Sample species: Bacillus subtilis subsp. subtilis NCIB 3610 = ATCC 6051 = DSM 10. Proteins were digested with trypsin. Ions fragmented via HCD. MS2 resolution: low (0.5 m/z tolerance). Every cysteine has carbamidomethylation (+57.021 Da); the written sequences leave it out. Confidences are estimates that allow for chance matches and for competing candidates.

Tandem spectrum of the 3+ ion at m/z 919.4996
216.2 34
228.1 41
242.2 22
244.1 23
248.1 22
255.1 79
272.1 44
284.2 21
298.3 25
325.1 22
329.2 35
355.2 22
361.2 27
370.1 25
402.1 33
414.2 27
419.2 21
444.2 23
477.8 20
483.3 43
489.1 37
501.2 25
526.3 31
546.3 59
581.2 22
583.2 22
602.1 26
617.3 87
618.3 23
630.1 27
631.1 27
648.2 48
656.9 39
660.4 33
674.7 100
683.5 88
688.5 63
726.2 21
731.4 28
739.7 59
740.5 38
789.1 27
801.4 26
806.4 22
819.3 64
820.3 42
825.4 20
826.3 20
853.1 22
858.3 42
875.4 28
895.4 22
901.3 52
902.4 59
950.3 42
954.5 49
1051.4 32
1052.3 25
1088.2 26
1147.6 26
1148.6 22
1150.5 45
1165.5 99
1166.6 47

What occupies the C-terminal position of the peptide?
Lysine, i.e. K.

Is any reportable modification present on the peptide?
None.

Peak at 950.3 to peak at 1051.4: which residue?
gap=101.1; residue=threonine (T); residue mass=101.0

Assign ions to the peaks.
248.1 → y2
361.2 → y3
489.1 → y5
546.3 → y6
617.3 → y7
688.5 → y8
819.3 → y9
950.3 → y10
1051.4 → y11
1165.5 → y12
583.2 → y12^2
902.4 → y18^2
1088.2 → y21^2
858.3 → y25^3
298.3 → b3
355.2 → b4
483.3 → b5
825.4 → b8
954.5 → b9
477.8 → b9^2
1150.5 → b11
683.5 → b13^2
739.7 → b14^2
414.2 → y4-18
526.3 → b10^2 or y11^2
801.4 → y9-18 or y23^3
618.3 → y7 M+1
820.3 → y9 M+1
1052.3 → y11 M+1
1166.6 → y12 M+1

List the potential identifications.
* IALGQVSREPVTNLINTMMAAGGALTK - 99%

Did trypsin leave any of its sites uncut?
1 altogether: after R8.

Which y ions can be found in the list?
y2, y3, y5, y6, y7, y8, y9, y10, y11, y12, y18, y21 and y25.

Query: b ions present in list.
b3, b4, b5, b8, b9, b11, b13 and b14.